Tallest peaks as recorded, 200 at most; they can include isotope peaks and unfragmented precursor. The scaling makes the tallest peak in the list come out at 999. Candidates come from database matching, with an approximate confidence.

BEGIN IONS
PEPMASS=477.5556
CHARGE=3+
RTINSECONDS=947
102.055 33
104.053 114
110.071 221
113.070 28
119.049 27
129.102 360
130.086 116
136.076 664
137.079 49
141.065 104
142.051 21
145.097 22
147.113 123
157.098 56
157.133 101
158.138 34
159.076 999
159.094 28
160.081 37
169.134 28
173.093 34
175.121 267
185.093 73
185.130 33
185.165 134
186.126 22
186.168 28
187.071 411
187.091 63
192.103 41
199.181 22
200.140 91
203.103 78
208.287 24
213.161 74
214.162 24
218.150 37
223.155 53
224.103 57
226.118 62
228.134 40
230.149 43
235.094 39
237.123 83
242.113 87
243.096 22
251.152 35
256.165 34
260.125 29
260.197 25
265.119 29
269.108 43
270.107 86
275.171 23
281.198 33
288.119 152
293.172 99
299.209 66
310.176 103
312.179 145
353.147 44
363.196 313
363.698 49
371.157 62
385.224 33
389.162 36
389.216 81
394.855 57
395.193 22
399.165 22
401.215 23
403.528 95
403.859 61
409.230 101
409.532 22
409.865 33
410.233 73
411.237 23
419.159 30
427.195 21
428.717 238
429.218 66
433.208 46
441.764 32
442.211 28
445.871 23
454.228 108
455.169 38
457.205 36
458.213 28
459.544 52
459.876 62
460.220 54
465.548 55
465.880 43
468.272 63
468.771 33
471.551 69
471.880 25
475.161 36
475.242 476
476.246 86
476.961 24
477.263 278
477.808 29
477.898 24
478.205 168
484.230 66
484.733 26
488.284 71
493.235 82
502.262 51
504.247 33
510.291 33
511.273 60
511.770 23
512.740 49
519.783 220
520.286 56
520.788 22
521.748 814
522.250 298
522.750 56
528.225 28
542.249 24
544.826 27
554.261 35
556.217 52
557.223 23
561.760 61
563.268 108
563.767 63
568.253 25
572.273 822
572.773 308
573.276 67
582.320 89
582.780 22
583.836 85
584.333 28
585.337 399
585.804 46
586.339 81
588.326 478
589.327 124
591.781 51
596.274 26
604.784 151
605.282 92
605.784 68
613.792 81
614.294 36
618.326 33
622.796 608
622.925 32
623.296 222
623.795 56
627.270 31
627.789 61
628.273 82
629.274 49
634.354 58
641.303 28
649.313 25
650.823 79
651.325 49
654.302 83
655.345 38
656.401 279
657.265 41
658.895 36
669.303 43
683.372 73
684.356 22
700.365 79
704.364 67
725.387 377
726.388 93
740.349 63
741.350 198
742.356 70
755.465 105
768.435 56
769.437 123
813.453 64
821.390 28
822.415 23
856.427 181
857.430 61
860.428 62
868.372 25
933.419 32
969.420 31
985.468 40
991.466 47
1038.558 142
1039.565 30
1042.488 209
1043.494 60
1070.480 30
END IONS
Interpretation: DATTGEMHLYHR, probability 99%
Formula: C60H91N19O20S
Calculated mass: 1429.6408 Da
Error: +2.9 ppm
Explained intensity: 54%
Cleavages seen: 10 of 11
Taxon: Cellulophaga lytica
Precursor neutral mass: 1429.645 Da
Fragment assignments:
ion	m/z
y1	175.121
y2	312.179
y3	475.242
y4	588.326
y5	725.387
y5 2+	363.196
y6	856.427
y6 2+	428.717
y7	985.468
y7 2+	493.235
y8	1042.488
y8 2+	521.748
y9 2+	572.273
y10 2+	622.796
b2	187.071
b3	288.119
y7-H2O 2+	484.230
y8-H2O 2+	512.740
y9-H2O 2+	563.268
y10-H2O 2+	613.792
y11-H2O 2+	649.313
b3-H2O	270.107
b4-H2O	371.157
a2	159.076
a3	260.125
precursor-H2O 3+	471.551
AT-CO internal	145.097
AT internal	173.093
TT-H2O internal	185.093
TT internal	203.103
HL-CO internal	223.155
HL internal	251.152
MH internal	269.108
TGEM internal	419.159
GEMH internal	455.169
immonium E	102.055
immonium M	104.053
immonium H	110.071
immonium Y	136.076
immonium Y M+1	137.079
a2 M+1	160.081
y5 2+ M+1	363.698
y6 2+ M+1	429.218
y3 M+1	476.246
y7-H2O 2+ M+1	484.733
y8 2+ M+1	522.250
y8 2+ M+2	522.750
y9-H2O 2+ M+1	563.767
y9 2+ M+1	572.773
y9 2+ M+2	573.276
y4 M+1	589.327
y10-H2O 2+ M+1	614.294
y10 2+ M+1	623.296
y10 2+ M+2	623.795
y5 M+1	726.388
y6 M+1	857.430
y8 M+1	1043.494

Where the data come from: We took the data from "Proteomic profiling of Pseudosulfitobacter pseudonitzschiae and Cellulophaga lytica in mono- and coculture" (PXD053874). The study covers Cellulophaga lytica and Pseudosulfitobacter pseudonitzschiae. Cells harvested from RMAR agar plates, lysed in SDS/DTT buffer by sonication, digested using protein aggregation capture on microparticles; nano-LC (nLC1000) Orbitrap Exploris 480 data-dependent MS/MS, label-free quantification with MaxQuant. Conditions of this sample: material: cells from agar colonies; medium: RMAR agar (1.2% agar). Proteolytic enzyme: trypsin. Data were collected with HCD fragmentation on Orbitrap Exploris 480.